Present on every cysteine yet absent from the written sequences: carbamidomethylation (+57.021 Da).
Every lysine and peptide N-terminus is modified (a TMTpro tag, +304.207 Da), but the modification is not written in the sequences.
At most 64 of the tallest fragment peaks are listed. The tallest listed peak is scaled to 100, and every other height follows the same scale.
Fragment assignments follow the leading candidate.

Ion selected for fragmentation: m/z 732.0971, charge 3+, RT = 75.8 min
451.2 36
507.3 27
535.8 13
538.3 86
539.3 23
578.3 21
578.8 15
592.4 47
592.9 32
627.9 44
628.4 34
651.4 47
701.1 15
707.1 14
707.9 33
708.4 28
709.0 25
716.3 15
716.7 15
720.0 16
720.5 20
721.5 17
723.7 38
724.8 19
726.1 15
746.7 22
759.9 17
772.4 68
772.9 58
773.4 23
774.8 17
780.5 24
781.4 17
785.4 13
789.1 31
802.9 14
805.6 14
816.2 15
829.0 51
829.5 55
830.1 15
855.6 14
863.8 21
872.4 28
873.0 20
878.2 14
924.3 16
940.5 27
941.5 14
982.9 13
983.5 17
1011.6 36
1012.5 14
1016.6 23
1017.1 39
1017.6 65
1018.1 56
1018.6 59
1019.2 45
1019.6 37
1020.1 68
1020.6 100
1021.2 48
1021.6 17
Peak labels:
mz,ion
451.2,y1 +K
538.3,y2 +S
651.4,y3 +I
780.5,y4 +E
940.5,y5 +C
1011.6,y6 +A
507.3,b3++ +KFE
535.8,b4++ +G
592.4,b5++ +I
627.9,b6++ +A
707.9,b7++ +C
772.4,b8++ +E
829.0,b9++ +I
872.4,b10++ +S
539.3,y2 isotope
941.5,y5 isotope
1012.5,y6 isotope
Possible identities: {"KFEGIACEISK": "very high"}
Mods: only the fixed ones; Monoisotopic mass: 2193.2649 Da; Precursor error: +2.1 ppm; Explained intensity: 32%; Backbone bonds with an ion: 8 of 10; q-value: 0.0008; Protein match: Complement component C9 (C9, F7GRY2); Residues: 535-545; Protein's organism: Macaca mulatta; Order taken from the database: K1-E3

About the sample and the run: Taxon: Macaca mulatta. Recorded for this sample: run type: fraction series; material: seminal fluid; mixed conditions: pre-THC, moderate THC, heavy THC and post-discontinuation samples plus pooled reference. Peptides were produced with trypsin as the protease. Data acquired on Orbitrap Fusion. Low-resolution MS/MS; allow 0.5 m/z on fragment masses.